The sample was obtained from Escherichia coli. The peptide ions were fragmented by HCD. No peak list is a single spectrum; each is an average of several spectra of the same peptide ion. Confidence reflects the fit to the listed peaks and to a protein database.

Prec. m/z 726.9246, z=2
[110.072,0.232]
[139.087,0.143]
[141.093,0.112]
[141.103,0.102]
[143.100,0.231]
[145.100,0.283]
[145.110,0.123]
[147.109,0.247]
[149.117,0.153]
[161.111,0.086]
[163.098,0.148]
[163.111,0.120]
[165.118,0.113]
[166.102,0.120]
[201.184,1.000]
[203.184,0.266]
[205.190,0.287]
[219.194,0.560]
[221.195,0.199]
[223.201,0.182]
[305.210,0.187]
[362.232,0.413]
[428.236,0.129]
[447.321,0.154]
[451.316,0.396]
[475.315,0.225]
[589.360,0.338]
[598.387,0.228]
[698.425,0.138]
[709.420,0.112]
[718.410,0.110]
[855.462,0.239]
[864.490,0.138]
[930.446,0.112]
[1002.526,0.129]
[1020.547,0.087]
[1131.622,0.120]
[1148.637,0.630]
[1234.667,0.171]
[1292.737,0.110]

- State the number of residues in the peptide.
  Length: 7 residues.

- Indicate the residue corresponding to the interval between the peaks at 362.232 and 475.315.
  Here the gap is 113.083, a match for leucine or isoleucine (L/I) with its residue mass of 113.084.

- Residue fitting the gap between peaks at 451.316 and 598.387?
  That is a gap of 147.071, so it matches phenylalanine (F) (residue mass 147.068).

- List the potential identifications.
  1. (+304.21)-GLNHEFK(+304.21): very strong

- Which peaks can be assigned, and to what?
  110.07: immonium H
305.21: cleaved tag
362.23: b1
428.24: b5^2
447.32: a2
451.32: y1
475.32: b2
589.36: b3
598.39: y2
709.42: y3-18
718.41: p-17^2
855.46: b5
864.49: y4
1002.53: b6